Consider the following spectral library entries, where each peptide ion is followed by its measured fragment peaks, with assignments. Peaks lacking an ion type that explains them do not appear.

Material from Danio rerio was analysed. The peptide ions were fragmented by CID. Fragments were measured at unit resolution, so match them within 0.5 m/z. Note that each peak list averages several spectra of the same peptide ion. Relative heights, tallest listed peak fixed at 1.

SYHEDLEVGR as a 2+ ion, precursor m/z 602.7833
232.0 0.68 [y_2]
331.2 0.58 [y_3]
442.2 0.10 [y_4-H2O]
460.2 1.00 [y_4]
461.2 0.21 [y_4 13C]
517.2 0.48 [b_4]
573.4 0.86 [y_5]
574.4 0.25 [y_5 13C]
593.8 0.31 [precursor-H2O^2+]
614.2 0.11 [b_5-H2O]
727.2 0.13 [b_6-H2O]
745.2 0.31 [b_6]
746.2 0.12 [b_6 13C]
856.2 0.10 [b_7-H2O]
874.4 0.17 [b_7]
955.4 0.12 [b_8-H2O]
973.4 0.42 [b_8]
974.4 0.18 [b_8 13C]
Confidence in the match: firm

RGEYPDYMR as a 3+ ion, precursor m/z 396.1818
301.8 0.11 [b_5^2+]
305.8 0.11 [y_2]
332.4 0.11 [y_5-NH3^2+ or y_5-H2O^2+]
340.8 0.85 [y_5^2+]
359.4 0.30 [b_6^2+]
390.0 0.41 [precursor-H2O^3+]
422.4 0.04 [y_6^2+]
441.0 0.08 [b_7^2+]
469.0 0.34 [y_3]
470.0 0.08 [y_3 13C]
506.0 1.00 [b_4]
507.0 0.28 [b_4 13C]
566.0 0.04 [y_4-H2O]
584.0 0.25 [y_4]
663.0 0.05 [y_5-H2O]
681.0 0.06 [y_5]
718.0 0.08 [b_6]
719.0 0.04 [b_6 13C]
Confidence in the match: firm